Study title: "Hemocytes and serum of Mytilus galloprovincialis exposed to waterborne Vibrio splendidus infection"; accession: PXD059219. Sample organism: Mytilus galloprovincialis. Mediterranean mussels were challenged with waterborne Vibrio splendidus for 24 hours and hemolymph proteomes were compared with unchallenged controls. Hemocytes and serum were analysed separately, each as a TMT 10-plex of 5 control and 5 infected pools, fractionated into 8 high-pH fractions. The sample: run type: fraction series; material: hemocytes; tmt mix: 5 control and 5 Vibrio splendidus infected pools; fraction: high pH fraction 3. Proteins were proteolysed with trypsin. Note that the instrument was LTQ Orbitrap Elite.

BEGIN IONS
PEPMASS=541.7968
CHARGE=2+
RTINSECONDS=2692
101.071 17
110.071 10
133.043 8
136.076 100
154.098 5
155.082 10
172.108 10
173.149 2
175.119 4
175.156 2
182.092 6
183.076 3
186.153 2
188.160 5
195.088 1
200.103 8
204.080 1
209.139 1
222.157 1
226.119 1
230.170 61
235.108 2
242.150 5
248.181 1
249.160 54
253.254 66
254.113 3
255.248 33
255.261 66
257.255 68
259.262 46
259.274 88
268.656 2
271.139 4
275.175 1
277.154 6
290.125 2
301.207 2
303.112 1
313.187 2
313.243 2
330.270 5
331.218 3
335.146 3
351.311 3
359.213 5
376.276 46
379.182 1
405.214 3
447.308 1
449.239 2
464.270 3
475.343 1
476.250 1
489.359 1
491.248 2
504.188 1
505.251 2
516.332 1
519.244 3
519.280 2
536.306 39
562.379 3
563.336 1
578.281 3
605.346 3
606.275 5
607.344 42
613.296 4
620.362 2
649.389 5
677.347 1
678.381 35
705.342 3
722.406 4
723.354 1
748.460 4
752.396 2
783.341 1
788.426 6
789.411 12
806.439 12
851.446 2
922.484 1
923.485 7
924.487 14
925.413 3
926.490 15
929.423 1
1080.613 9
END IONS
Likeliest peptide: YIQAAC(cam)K(tmt) [confident]
Formula: C45[13C]4H80N11[15N]O13S | Monoisotopic mass: 1081.5793 Da | Intensity explained: 43% | Bond coverage: 5 of 6 | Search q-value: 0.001 | Source protein: Clathrin heavy chain (MGAL_10B026917, A0A8B6GYC9) | Location: 737-743 | Residues whose order the peaks leave open: Y1-I2
Assigned peaks: 101.071 is imm Q, 133.043 is imm C(cam), 136.076 is imm Y, 230.170 is intact tag, 249.160 is a2, 271.139 is internal QAA, 277.154 is b2, 303.112 is internal AAC(cam), 313.187 is internal IQA, 376.276 is y1, 405.214 is b3, 476.250 is b4, 519.280 is y2-NH3, 536.306 is y2, 607.344 is y3, 678.381 is y4, 789.411 is y5-NH3, 806.439 is y5